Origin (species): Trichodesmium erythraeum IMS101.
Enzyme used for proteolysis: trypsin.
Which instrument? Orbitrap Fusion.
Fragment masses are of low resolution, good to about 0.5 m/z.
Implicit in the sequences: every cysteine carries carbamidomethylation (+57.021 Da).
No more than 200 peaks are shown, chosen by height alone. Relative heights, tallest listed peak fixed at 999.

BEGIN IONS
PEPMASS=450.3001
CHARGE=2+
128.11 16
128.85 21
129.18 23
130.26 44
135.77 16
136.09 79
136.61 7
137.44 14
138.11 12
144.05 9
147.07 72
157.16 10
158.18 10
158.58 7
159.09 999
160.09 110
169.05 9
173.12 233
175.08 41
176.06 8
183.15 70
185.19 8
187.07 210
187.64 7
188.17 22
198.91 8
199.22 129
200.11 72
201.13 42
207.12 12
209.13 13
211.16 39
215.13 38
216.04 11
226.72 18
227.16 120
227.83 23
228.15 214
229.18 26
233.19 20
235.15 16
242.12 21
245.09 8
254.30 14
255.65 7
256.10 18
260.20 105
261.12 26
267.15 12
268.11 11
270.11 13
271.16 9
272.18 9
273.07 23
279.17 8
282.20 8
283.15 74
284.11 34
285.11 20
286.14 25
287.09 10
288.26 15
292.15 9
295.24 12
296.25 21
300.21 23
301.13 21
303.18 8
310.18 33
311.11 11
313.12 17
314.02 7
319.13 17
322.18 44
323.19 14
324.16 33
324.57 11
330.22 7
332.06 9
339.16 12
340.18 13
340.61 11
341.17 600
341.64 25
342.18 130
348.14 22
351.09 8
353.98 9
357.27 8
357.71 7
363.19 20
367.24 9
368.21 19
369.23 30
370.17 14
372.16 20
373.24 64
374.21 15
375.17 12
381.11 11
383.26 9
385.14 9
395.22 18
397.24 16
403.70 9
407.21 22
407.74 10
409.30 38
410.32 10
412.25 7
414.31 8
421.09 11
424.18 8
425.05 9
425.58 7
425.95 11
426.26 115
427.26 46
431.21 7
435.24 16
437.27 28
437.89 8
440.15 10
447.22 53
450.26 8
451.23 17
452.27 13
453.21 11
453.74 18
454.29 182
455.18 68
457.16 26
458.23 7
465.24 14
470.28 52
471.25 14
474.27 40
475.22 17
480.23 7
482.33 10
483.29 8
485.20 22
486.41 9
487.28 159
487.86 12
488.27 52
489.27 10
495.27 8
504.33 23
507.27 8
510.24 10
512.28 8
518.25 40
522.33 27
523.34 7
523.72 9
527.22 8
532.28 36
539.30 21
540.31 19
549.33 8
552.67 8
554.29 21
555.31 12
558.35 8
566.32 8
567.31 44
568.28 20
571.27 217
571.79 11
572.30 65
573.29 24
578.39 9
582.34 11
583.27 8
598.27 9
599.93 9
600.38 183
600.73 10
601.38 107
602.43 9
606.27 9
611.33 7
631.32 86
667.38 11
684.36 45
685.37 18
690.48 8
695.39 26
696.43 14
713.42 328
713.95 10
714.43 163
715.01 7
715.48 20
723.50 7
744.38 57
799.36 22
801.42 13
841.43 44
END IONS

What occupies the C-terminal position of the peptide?
Lysine (K)

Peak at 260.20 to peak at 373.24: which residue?
Spacing 113.04 -> leucine or isoleucine (L/I), residue mass 113.08.

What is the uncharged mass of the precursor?
(m/z − 1.00728) × 2 = 898.586 Da.

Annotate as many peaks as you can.
147.07 -> y1, 159.09 -> a2, 187.07 -> b2, 242.12 -> y2-H2O, 260.20 -> y2, 300.21 -> b3, 373.24 -> y3, 374.21 -> y3 isotope, 470.28 -> y4-NH3, 471.25 -> y4-NH3 isotope, 487.28 -> y4, 600.38 -> y5, 713.42 -> y6

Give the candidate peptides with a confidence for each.
SVLINLLK (99%)

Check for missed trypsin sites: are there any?
It has none.